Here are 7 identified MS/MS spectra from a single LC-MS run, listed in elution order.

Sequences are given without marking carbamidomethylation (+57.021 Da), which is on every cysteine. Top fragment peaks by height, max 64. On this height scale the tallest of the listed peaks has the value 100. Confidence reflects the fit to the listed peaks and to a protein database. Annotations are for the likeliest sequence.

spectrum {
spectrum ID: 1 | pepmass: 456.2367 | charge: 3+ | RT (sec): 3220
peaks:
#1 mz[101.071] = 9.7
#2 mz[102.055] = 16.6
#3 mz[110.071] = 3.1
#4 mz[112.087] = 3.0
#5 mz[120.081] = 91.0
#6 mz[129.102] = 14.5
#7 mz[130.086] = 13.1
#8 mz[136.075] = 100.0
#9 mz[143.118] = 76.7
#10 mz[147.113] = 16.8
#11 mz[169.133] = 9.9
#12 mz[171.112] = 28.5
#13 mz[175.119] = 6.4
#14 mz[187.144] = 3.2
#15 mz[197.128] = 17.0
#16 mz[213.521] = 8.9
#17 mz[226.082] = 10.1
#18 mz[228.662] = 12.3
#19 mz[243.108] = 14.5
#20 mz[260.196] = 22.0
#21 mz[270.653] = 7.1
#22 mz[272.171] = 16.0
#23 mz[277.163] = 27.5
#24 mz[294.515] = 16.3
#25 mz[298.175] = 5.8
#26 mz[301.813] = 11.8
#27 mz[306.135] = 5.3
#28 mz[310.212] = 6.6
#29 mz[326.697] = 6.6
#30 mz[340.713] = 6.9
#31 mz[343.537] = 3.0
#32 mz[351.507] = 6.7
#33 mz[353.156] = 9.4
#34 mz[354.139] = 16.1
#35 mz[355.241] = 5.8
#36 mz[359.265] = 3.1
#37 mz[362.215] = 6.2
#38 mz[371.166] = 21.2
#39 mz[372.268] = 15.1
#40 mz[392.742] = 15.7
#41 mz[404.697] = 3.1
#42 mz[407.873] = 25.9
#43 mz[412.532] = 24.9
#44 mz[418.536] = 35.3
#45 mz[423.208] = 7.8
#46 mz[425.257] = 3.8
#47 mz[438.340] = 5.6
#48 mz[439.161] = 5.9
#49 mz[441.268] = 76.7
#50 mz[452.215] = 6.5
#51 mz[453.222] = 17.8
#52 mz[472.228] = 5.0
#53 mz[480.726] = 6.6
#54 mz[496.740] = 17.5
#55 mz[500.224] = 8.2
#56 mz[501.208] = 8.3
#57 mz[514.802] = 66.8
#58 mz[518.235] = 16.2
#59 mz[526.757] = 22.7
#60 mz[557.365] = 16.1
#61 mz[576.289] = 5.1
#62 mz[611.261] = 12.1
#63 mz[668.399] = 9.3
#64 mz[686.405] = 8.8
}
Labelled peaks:
147.113  y1 +K
260.196  y2 +I
359.265  y3 +V
228.662  y4++ +P
557.365  y5 +T
686.405  y6 +E
243.108  b2 +QN
371.166  b3 +Q
518.235  b4 +F
129.102  y1-H2O
130.086  y1-NH3
668.399  y6-H2O
226.082  b2-NH3
353.156  b3-H2O
354.139  b3-NH3
500.224  b4-H2O
501.208  b4-NH3
101.071  a1
298.175  int. TPV
310.212  int. PVI
102.055  E immonium
120.081  F immonium
136.075  Y immonium
Leading candidate: QNQFYETPVIK
How sure: high
Close rivals: none close

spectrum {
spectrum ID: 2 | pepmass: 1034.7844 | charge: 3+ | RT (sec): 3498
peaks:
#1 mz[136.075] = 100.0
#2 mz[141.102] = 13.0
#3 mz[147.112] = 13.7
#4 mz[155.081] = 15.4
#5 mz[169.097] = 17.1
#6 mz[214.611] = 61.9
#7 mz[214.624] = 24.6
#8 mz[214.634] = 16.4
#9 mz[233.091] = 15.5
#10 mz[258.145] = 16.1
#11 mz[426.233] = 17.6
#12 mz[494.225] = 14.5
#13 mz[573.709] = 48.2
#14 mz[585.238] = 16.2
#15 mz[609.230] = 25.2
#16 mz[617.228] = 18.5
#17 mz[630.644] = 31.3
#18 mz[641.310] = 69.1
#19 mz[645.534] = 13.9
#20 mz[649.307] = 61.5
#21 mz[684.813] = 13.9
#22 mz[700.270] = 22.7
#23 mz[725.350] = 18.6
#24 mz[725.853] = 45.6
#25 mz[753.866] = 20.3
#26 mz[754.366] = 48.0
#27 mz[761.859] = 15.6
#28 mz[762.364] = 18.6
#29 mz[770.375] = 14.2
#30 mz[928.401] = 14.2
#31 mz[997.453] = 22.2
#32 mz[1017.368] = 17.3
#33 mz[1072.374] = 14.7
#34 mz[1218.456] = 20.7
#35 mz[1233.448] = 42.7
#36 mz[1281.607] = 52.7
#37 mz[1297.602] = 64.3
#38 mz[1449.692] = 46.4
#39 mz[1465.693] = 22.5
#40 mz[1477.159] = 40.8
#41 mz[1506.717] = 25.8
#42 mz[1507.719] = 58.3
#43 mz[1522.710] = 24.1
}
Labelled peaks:
147.112  y1 +K
494.225  y4 +AM[Oxidation]E
770.375  y6 +YL
1297.602  y11
649.307  y11++
684.813  y12++ +A
1465.693  y13 +P
1522.710  y14 +G
761.859  y14++
585.238  b5
700.270  b6 +D
1017.368  b9 +MAD
573.709  b10++ +E
609.230  b11++ +A
258.145  y2-H2O
136.075  Y immonium
762.364  y14++ 13C
Leading candidate: NSM[Oxidation]HVDMADEAYSIGPAPSQQSYLAM[Oxidation]EK
How sure: fairly high
Close rivals: none close

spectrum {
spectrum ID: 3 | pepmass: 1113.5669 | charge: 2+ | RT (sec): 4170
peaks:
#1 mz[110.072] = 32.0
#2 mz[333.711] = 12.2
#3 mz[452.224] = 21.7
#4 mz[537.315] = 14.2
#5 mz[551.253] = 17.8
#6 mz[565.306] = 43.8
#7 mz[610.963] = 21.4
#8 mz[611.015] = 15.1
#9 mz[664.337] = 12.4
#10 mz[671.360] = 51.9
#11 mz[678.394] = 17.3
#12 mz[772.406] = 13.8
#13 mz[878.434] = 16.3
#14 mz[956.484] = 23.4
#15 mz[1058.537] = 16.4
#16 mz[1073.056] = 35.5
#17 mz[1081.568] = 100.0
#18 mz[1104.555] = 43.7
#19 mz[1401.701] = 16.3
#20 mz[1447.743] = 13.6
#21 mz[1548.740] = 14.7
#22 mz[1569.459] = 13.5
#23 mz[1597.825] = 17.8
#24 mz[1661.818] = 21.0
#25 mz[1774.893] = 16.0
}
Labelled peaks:
671.360  y5
772.406  y6 +T
1058.537  y9 +NAT
1401.701  y12 +ETL
1548.740  y13 +M[Oxidation]
1661.818  y14 +L
1774.893  y15 +L
956.484  y16++ +H
452.224  b4
565.306  b5 +L
678.394  b6 +L
1597.825  y14-CH4SO
537.315  a5
1081.568  prec-CH4SO++
1104.555  prec-H2O++
110.072  H immonium
Leading candidate: NSLHLLM[Oxidation]ETLNATTPHYVR
How sure: fairly high
Close rivals: none close

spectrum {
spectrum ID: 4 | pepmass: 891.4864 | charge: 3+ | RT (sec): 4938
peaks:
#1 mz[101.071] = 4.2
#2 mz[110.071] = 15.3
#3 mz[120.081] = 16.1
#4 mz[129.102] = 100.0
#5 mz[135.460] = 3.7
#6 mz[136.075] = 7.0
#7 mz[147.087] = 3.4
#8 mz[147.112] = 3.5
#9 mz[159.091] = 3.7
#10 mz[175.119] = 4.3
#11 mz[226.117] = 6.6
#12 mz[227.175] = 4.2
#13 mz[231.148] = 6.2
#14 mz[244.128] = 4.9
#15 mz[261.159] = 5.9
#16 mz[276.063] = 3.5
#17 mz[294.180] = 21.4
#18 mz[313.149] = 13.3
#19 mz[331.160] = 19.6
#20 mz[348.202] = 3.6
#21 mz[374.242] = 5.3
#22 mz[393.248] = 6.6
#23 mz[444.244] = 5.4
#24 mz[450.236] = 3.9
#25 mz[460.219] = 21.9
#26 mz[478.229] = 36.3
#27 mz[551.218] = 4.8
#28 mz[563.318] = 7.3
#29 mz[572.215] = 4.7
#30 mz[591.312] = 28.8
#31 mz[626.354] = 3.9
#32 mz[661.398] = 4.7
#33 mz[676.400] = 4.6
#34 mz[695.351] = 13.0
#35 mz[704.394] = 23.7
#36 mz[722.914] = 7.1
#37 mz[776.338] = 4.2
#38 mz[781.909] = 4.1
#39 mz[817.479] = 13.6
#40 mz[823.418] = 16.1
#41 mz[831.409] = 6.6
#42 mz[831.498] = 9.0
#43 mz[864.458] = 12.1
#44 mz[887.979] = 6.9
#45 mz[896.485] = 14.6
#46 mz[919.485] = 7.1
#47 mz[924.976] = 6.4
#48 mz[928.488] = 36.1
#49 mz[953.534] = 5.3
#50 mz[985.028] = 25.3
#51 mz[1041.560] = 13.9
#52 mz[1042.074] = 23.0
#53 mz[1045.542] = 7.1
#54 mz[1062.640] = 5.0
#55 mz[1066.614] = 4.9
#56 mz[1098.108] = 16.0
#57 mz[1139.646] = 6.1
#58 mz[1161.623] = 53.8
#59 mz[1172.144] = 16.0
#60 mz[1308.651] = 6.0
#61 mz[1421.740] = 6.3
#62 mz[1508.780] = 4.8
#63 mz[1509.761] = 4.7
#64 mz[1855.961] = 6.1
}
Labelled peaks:
147.112  y1 +K
294.180  y2 +F
393.248  y3 +V
261.159  y4++ +Q
864.458  y7 +NQT
1161.623  y10 +PTV
1308.651  y11 +M[Oxidation]
1421.740  y12 +L
1508.780  y13 +S
823.418  y14++ +H
1855.961  y16 +PL
928.488  y16++
985.028  y17++ +I
1098.108  y19++ +LI
331.160  b3 +SDK
478.229  b4 +F
591.312  b5 +L
704.394  b6 +I
817.479  b7 +I
626.354  b11++
129.102  y1-H2O
919.485  y16-H2O++
313.149  b3-H2O
460.219  b4-H2O
896.485  b16-NH3++
450.236  a4
563.318  a5
676.400  a6
227.175  int. LI
244.128  int. DK
348.202  int. PLH
374.242  int. FLI
695.351  int. PLHSLM[Oxidation]
101.071  Q immonium
110.071  H immonium
120.081  F immonium
Leading candidate: SDKFLIIPLHSLM[Oxidation]PTVNQTQVFK
How sure: high
Close rivals: none close

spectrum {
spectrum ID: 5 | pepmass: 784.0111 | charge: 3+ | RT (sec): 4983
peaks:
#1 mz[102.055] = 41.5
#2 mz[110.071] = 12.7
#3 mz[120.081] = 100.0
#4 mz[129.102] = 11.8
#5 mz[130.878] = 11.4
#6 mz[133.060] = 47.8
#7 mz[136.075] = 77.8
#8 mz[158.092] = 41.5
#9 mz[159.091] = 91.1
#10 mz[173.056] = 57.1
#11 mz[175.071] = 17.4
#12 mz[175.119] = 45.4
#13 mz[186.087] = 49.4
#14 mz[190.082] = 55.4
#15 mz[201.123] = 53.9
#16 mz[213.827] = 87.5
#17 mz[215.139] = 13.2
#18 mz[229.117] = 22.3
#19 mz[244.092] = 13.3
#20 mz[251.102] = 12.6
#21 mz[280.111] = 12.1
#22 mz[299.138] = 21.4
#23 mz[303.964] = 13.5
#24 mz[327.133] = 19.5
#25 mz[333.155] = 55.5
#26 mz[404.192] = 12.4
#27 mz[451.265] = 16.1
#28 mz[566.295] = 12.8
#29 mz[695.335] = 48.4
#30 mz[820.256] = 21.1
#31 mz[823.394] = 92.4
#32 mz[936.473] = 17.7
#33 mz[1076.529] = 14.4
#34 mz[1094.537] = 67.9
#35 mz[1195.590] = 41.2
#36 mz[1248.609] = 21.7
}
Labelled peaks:
175.119  y1 +R
451.265  y3 +YL
566.295  y4 +D
695.335  y5 +E
823.394  y6 +Q
936.473  y7 +I
1094.537  y9 +GT
1195.590  y10 +T
186.087  b2 +NA
333.155  b3 +F
404.192  b4 +A
1076.529  y9-H2O
1248.609  y11-H2O
158.092  a2
215.139  int. TI
102.055  E immonium
120.081  F immonium
136.075  Y immonium
Leading candidate: NAFACFDEEATGTIQEDYLR
How sure: high
Close rivals: none close

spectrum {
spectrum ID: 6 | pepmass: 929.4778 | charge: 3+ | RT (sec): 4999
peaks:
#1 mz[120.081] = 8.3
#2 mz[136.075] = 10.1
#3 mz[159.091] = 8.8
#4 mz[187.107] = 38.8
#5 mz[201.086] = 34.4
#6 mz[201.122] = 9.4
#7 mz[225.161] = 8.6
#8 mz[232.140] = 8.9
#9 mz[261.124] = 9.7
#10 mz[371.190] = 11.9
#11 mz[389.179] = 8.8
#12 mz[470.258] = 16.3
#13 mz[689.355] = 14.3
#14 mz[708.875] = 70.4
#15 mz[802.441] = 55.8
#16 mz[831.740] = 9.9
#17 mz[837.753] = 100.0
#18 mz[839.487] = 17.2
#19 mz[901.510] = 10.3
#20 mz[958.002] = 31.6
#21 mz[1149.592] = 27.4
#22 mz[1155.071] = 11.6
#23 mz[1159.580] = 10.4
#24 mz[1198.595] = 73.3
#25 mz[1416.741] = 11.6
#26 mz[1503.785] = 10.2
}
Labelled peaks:
232.140  y2 +GR
689.355  y6
802.441  y7 +L
901.510  y8 +V
1149.592  y10 +M[Oxidation]T
1416.741  y13 +PGL
708.875  y13++
1503.785  y14 +S
201.086  b2 +AE
371.190  b4 +IG
470.258  b5 +V
201.122  int. TV
261.124  int. LM[Oxidation]
Leading candidate: AEIGVIEGDKEAASPGLM[Oxidation]TVLQDTLGR
How sure: fairly high
Close rivals: none close

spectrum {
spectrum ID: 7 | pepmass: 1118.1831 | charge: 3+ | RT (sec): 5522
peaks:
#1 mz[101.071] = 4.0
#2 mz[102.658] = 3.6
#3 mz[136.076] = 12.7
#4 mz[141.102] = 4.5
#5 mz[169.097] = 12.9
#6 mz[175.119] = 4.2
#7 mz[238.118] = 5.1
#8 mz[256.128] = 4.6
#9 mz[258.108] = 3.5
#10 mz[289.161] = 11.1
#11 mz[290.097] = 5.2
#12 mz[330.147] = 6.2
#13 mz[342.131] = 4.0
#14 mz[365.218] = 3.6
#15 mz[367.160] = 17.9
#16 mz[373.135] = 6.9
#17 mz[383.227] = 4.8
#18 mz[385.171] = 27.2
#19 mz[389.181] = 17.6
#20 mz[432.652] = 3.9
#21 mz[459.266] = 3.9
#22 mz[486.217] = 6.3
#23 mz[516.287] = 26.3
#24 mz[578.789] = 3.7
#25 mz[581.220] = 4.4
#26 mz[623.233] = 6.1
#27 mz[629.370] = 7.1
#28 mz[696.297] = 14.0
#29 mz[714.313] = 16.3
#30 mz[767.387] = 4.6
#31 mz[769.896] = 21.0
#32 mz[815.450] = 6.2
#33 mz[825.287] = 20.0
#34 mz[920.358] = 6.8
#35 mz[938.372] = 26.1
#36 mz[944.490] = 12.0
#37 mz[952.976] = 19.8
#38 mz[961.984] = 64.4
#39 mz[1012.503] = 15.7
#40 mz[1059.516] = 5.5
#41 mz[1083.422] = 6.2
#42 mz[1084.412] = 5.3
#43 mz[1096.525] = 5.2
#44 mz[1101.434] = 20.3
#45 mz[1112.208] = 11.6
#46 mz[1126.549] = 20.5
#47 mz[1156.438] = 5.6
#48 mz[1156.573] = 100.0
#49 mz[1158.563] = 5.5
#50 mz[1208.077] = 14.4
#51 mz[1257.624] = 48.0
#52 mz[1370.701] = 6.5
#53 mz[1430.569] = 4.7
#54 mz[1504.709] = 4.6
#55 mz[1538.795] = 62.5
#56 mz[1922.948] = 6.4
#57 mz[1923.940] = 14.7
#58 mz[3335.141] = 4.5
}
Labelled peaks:
175.119  y1 +R
289.161  y2 +N
459.266  y4 +GI
516.287  y5 +G
629.370  y6 +L
815.450  y7 +W
944.490  y8 +E
1059.516  y9 +D
1156.573  y10 +P
578.789  y10++
1257.624  y11 +T
1370.701  y12 +L
1538.795  y14 +PA
769.896  y14++
1922.948  y18
961.984  y18++
1012.503  y19++ +T
1126.549  y21++ +PM
1208.077  y22++ +Y
290.097  b3 +SDS
581.220  b5 +YQ
825.287  b7 +ED
938.372  b8 +I
1101.434  b9 +Y
1430.569  b12 +PMT
952.976  y18-H2O++
920.358  b8-H2O
1083.422  b9-H2O
1084.412  b9-NH3
141.102  int. PA-CO
169.097  int. PA
238.118  int. TPG-H2O
256.128  int. TPG
258.108  int. QE
330.147  int. PMT
342.131  int. PDE
373.135  int. QED
383.227  int. PALT
385.171  int. PGTE
486.217  int. QEDI
101.071  Q immonium
136.076  Y immonium
Leading candidate: SDSYQEDIYPMTPGTEPALTPDEWLGGINR
How sure: high
Close rivals: none close

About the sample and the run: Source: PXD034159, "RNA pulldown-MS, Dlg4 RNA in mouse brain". The sample is from Mus musculus. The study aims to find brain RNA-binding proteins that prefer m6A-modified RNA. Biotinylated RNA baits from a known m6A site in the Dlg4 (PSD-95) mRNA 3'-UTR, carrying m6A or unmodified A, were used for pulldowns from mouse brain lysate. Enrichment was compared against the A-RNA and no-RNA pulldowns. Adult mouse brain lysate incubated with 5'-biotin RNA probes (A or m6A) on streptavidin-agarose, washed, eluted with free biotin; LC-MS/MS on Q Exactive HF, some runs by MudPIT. The sample: material: brain lysate; extract: RNA pulldown eluate (biotin elution). Proteins were subjected to digestion with trypsin. The measurements were made on Q Exactive HF.